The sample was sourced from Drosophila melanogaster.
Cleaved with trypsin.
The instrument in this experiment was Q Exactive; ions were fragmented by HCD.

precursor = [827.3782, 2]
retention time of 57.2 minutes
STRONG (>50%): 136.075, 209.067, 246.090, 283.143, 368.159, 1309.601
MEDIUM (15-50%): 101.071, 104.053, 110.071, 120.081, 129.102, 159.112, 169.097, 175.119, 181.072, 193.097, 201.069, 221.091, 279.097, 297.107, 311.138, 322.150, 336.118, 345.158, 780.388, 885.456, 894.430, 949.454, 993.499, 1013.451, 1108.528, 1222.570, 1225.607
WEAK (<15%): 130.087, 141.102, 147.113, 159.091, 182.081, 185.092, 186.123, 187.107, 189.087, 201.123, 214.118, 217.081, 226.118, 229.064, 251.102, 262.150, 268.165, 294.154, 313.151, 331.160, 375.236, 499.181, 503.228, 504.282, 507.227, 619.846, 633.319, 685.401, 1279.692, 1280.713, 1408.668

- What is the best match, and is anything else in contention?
  * MNVSNDVNFEELSR: 99%

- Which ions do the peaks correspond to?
  y1 +R = 175.119 | y2 +S = 262.150 | y3 +L = 375.236 | y4 +E = 504.282 | y5 +E = 633.319 | y6 +F = 780.388 | y7 +N = 894.430 | y8 +V = 993.499 | y9 +D = 1108.528 | y10 +N = 1222.570 | y11 +S = 1309.601 | y12 +V = 1408.668 | b2 +MN = 246.090 | b3 +V = 345.158 | b2-NH3 = 229.064 | immonium M = 104.053 | immonium F = 120.081

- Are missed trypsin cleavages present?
  The peptide contains none.

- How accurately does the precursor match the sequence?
  m/z (calc) = 827.3805; error = -2.8 ppm.